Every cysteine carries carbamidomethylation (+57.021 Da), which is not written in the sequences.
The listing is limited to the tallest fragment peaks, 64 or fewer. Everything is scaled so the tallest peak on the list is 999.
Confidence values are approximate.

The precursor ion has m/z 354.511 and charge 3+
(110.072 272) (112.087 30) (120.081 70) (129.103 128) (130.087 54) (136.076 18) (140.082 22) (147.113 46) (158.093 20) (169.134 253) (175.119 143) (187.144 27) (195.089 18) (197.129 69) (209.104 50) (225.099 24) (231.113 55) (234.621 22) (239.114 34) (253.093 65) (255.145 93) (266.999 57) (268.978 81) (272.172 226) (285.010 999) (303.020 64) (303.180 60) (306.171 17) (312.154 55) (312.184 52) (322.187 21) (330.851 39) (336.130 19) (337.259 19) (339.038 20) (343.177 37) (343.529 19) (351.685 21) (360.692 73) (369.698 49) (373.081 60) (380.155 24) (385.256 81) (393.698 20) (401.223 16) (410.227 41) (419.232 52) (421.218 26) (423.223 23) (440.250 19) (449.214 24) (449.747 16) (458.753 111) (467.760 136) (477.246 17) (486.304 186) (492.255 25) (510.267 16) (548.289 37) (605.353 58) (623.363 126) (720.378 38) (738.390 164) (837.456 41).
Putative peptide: QFTHACGLK (85%)
Formula: C46H72N14O13S
Theoretical neutral mass: 1060.5124 Da
Explained intensity: 15%
Neutral mass: 1060.511 Da
Residues whose order the peaks leave open: Q1-F2, C6-L8
Peak annotations: 110.07 Imm-H | 120.08 Imm-F | 129.10 y1-H2O | 130.09 y1-NH3 | 147.11 y1 | 343.18 y6++ | 393.70 y7++ | 449.21 b8-H2O++ | 477.25 y4 | 548.29 y5

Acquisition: For digestion, trypsin was used. Acquisition: HCD on Q Exactive HF.